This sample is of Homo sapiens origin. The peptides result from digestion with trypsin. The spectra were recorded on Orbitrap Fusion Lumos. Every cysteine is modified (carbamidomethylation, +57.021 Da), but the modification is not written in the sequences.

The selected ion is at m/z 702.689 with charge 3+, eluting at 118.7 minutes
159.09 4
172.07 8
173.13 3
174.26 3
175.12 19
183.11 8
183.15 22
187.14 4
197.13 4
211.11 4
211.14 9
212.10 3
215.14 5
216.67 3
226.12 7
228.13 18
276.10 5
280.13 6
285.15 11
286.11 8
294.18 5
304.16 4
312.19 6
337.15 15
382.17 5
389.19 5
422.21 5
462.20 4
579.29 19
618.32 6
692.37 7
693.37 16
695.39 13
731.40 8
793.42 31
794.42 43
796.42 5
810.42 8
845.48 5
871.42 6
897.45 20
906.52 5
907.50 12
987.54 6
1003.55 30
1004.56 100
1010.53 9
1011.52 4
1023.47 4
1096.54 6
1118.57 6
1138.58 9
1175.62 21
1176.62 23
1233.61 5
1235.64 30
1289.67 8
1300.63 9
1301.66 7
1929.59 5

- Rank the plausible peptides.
  M[Oxidation]QIMTHLPGAISDMIYIR
Probability: 99%
Also possible: none found

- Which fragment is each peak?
  1235.64 y11 | 897.45 y7 | 175.12 y1 | 695.39 y5 | 1010.53 y8 | 1138.58 y10 | 810.42 y6 | 871.42 b7 | 1096.54 b10 | 618.32 y11(2+) | 276.10 b2 | 389.19 b3 | 212.10 b2-CH4SO